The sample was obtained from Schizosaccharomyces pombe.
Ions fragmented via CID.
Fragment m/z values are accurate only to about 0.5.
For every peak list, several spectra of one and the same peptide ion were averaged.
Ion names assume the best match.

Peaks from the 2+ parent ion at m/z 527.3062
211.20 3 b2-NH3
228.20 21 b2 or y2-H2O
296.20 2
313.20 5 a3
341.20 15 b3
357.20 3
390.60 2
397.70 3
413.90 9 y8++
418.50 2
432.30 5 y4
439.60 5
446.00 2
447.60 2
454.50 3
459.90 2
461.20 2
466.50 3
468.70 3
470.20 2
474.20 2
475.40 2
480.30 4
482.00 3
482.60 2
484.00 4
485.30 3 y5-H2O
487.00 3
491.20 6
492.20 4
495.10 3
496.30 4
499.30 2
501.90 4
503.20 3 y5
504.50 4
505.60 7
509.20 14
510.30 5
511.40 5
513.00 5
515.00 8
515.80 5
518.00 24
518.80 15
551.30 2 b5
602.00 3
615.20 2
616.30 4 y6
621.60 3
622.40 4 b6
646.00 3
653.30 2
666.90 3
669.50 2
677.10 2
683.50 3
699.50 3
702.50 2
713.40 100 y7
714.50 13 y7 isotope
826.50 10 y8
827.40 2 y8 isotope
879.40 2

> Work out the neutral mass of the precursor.
The calculation (m/z − 1.00728) × 2 returns 1052.598 Da.

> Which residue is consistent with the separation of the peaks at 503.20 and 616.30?
Gap 113.10: leucine or isoleucine (L/I), residue mass 113.08.

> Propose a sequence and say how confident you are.
LNIPLADAAR
P(correct): 0.99
Runners-up: -

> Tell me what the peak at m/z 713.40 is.
m/z 713.40 is assigned as y7, that is, the last 7 residues (PLADAAR), charge 1+.

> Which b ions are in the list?
b3, b5 and b6.

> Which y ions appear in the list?
y4, y5, y6, y7 and y8.